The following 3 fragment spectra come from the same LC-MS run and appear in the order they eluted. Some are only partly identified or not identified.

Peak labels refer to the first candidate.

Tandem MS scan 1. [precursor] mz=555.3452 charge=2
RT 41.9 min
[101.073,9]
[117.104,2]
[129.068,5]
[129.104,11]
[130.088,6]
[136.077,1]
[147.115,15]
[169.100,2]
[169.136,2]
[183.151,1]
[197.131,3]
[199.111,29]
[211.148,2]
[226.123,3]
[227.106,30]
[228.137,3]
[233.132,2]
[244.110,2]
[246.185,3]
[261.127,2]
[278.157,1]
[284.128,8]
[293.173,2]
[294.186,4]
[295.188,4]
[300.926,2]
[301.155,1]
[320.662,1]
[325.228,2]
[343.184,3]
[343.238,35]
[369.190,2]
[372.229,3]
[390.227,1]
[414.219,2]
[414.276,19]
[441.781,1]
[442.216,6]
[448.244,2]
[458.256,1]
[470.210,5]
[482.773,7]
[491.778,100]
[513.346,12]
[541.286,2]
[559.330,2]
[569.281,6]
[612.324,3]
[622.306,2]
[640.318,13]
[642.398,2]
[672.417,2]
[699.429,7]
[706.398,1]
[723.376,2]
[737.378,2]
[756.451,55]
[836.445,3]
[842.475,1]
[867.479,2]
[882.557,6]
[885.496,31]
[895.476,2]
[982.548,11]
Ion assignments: 147.115 y1+ +K | 559.330 y6+ | 672.417 y7+ +I | 882.557 y9+ +PL | 441.781 y9++ | 228.137 b2+ +VQ | 129.104 y1-H2O+ | 130.088 y1-NH3+ | 101.073 Q immonium
Ranked matches: {"VQPLIGGANIK": 0.50}
Probably co-isolated: GAPEGWVAPVK (2+, m/z 555.81): 129.068 b2+ | 226.123 b3+ | 246.185 y2+ | 343.238 y3+ | 414.276 y4+ | 513.346 y5+ | 699.429 y6+ | 756.451 y7+ | 885.496 y8+ | 982.548 y9+

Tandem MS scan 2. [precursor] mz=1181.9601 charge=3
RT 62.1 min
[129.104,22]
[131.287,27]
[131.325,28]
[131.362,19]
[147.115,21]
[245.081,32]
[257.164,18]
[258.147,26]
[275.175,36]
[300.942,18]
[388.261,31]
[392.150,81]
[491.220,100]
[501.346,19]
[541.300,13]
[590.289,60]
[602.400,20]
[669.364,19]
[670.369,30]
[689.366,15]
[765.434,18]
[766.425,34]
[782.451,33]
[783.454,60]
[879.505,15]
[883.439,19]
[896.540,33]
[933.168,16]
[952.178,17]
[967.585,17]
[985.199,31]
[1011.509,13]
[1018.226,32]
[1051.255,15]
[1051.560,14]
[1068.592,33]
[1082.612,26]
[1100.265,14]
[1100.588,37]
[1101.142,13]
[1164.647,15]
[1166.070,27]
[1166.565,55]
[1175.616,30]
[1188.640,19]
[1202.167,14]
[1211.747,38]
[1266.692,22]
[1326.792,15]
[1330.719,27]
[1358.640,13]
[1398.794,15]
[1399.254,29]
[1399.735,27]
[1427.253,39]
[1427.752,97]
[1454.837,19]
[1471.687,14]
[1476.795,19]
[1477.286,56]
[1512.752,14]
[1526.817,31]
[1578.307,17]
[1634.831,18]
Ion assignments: nothing assigned
Ranked matches: no reliable match

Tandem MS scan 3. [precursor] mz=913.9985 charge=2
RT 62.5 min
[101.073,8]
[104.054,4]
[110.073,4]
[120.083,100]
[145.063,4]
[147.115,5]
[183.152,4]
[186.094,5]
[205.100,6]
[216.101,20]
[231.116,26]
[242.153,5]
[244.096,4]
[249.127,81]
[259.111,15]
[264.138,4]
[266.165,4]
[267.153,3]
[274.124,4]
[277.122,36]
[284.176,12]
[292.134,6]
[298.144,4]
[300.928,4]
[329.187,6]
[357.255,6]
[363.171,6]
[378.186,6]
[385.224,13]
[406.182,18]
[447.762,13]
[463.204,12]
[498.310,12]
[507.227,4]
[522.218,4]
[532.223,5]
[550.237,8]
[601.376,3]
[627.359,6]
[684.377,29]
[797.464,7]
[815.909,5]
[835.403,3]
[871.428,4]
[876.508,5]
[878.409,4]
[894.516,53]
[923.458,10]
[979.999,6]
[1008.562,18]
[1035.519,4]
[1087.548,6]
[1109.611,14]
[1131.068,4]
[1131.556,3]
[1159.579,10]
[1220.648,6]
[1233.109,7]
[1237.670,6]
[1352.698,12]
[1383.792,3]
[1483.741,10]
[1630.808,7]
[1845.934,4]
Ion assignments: nothing assigned
Ranked matches: not identified

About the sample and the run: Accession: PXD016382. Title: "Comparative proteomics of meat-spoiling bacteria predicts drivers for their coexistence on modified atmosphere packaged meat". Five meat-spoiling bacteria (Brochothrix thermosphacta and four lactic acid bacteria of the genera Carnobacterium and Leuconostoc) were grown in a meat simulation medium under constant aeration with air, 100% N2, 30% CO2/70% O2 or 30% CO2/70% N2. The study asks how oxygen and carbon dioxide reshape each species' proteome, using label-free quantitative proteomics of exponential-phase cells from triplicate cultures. Conditions of this sample: material: bacterial cells; medium: meat simulation medium; time: exponential growth phase. The proteins had been digested by trypsin. Instrument and fragmentation method: Q Exactive HF-X, HCD.